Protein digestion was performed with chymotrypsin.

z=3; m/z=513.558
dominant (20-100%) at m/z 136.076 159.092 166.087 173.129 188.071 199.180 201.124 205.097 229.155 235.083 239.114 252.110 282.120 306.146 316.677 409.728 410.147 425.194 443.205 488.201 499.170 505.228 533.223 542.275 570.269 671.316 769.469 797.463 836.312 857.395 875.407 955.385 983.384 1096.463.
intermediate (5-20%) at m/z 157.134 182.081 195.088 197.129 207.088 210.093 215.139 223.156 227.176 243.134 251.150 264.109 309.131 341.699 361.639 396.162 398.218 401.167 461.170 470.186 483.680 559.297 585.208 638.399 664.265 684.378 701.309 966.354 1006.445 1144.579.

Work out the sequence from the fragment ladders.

Precursor neutral mass is 1537.652 Da (m/z 513.558, charge state 3+).

y series, C-terminal end first, starting from the mass of water plus a proton (19.018):
y1 205.097: +186.079 = W
y2 306.146: +101.049 = T
y3 443.205: +137.059 = H
y 875.407: +432.202 = unidentified residues
y 1006.445: +131.038 = M
Last y ion to MH+: 532.21 = unidentified residues

b fragments, read from the N-terminus, starting with one proton (1.007):
b2 252.110: +251.103 = possibly H + N
b3 309.131: +57.021 = G
b4 396.162: +87.031 = S
b5 533.223: +137.061 = H
b6 664.265: +131.042 = M
b8 836.312: +172.047 = possibly D + G
b9 983.384: +147.072 = F
b10 1096.463: +113.079 = L/I
MH+ minus water minus the last b ion: 424.19 = unidentified residues

Putting the steps together: (251.103 Da)GSHM(172.047 Da)FLHTW. This is not a full sequence. Any L could be I.

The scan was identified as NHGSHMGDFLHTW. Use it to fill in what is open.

251.103: NH, 251.102 by calculation
172.047: GD, 172.048 by calculation
The whole peptide comes to 1537.652 Da, against 1537.652 measured.

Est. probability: 99%
Fragment ions: 205.097: y1 | 306.146: y2 | 443.205: y3 | 875.407: y7 | 1006.445: y8 | 252.110: b2 | 309.131: b3 | 396.162: b4 | 533.223: b5 | 664.265: b6 | 836.312: b8 | 983.384: b9 | 1096.463: b10 | 425.194: y3-18 | 857.395: y7-18 | 235.083: b2-17 | 410.147: b8-17^2+ | 966.354: b9-17 | 483.680: b9-17^2+ | 505.228: a5 | 955.385: a9 | 195.088: int(HG) | 223.156: int(LH-28) | 239.114: int(HT) | 251.150: int(LH) | 264.109: int(HGS-18) | 282.120: int(HGS) | 398.218: int(FLH) | 159.092: imm(W)